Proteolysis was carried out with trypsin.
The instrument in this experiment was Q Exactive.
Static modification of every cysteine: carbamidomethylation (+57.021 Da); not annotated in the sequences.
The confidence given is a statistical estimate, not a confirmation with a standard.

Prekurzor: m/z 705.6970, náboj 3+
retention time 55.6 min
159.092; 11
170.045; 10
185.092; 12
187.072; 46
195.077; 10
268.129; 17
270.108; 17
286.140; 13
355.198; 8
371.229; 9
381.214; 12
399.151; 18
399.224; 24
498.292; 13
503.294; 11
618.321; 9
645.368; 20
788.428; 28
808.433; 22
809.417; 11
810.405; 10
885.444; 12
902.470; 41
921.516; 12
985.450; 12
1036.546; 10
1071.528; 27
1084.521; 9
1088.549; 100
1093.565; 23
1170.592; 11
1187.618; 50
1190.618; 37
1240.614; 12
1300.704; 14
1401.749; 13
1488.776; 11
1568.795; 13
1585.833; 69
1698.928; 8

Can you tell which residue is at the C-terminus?
K, that is, lysine.

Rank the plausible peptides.
ETGELPSTLVWNGLDNNKK (high, 99%)

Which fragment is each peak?
159.092,immonium W
185.092,internal PS
187.072,internal GE
268.129,internal PST-H2O
270.108,b3-H2O
286.140,internal PST
399.151,b4-H2O
399.224,internal LPST
498.292,internal PSTLV
503.294,y4
618.321,y5
788.428,y7
885.444,y8-NH3
902.470,y8
1071.528,y9-NH3
1088.549,y9
1170.592,y10-NH3
1187.618,y10
1300.704,y11
1401.749,y12
1488.776,y13
1568.795,y14-NH3
1585.833,y14
1698.928,y15